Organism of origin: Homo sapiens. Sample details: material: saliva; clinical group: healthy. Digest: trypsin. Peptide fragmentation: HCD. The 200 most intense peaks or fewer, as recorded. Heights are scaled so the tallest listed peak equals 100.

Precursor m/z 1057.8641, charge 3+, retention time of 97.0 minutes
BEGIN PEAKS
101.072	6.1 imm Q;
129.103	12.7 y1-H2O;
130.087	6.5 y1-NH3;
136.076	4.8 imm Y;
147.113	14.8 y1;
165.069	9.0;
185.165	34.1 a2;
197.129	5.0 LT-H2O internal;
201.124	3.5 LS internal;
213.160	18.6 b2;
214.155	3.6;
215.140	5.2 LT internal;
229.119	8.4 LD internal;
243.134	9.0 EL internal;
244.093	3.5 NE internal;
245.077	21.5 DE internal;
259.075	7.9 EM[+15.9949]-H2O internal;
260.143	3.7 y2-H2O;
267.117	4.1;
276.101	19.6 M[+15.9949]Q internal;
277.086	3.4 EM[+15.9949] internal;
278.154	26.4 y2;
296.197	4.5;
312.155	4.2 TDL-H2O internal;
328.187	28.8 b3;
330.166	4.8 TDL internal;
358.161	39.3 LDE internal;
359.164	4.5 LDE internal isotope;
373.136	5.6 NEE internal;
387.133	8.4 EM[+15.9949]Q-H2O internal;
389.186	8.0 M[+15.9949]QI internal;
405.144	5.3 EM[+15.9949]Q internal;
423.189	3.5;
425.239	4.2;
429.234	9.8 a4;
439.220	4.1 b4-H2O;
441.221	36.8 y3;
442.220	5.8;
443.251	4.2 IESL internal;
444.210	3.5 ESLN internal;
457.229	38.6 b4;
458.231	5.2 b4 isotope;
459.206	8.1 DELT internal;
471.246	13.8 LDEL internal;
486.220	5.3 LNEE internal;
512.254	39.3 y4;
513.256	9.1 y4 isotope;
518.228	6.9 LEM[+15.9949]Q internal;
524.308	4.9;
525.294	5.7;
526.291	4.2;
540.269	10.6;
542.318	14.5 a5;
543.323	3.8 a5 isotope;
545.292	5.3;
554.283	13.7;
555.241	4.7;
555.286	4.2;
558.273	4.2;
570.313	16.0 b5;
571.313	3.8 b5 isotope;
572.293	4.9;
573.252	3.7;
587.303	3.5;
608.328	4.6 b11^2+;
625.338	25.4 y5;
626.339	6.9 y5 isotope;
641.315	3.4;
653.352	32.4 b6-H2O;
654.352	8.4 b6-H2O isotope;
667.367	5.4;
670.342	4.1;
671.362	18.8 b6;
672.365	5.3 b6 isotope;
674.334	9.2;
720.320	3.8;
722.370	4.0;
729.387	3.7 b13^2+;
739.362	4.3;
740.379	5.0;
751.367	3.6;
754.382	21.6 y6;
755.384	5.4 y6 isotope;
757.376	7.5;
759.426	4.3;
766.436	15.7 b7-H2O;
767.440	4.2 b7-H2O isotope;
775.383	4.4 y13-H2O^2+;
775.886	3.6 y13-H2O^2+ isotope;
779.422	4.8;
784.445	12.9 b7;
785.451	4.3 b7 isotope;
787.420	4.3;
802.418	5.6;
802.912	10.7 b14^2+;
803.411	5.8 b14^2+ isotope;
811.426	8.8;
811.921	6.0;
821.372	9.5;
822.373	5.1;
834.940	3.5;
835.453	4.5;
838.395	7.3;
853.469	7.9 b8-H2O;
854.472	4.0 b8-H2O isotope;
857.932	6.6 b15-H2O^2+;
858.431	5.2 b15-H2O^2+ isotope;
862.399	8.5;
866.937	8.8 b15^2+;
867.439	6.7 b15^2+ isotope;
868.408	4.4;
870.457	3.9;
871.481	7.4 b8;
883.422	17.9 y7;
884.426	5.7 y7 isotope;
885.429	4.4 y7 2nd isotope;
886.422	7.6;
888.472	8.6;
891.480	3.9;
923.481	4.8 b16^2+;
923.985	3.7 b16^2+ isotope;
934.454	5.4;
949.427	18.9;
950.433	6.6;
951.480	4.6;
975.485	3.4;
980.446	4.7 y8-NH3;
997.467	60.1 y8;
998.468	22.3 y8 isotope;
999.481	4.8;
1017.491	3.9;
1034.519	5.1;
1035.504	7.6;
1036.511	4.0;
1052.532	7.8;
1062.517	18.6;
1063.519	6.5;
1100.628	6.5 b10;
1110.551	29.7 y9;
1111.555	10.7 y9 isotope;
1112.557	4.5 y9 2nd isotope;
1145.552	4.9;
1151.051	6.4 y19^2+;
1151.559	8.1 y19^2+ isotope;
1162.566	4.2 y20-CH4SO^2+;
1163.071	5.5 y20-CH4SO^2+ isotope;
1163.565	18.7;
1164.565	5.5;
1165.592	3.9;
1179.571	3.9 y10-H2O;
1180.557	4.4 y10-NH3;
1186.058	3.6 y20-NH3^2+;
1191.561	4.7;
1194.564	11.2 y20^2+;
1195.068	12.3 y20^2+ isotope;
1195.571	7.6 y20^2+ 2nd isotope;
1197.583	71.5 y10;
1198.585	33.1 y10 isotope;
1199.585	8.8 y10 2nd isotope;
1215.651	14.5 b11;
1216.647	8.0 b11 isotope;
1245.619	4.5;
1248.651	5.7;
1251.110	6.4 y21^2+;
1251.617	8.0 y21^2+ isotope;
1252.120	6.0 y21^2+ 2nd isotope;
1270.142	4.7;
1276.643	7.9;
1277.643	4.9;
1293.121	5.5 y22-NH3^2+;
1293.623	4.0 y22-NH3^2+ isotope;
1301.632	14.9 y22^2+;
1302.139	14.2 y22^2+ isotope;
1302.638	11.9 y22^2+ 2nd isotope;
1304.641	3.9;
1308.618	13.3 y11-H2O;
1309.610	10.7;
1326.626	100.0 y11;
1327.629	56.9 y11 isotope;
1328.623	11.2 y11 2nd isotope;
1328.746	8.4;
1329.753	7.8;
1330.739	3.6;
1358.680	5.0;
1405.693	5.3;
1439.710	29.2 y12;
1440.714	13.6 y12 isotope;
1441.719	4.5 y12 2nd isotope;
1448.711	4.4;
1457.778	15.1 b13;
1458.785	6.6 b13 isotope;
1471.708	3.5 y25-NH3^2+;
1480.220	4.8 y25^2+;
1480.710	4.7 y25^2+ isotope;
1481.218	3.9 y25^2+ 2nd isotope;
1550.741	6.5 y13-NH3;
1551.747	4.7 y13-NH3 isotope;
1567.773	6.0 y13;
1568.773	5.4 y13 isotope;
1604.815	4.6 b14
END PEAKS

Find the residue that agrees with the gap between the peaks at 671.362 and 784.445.
The residue mass of leucine or isoleucine (L/I) is 113.084, which matches the gap of 113.083.

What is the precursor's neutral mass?
The m/z less the proton mass (1.00728), all multiplied by 3, is 3170.570 Da.

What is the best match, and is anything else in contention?
VLDELTLSKTDLEM[+15.9949]QIESLNEELAYMK - firm, 99%

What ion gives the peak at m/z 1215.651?
The peak at m/z 1215.651 belongs to b11, i.e. the first 11 residues (VLDELTLSKTD), charge 1+.

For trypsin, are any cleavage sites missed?
Count: 1. Location: after K9.

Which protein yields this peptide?
Keratin, type I cytoskeletal 13 (KRT13, P13646), residues 214 to 240.

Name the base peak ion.
The m/z 1326.626 peak is y11, meaning the last 11 residues (ESLNEELAYMK), charge 1+.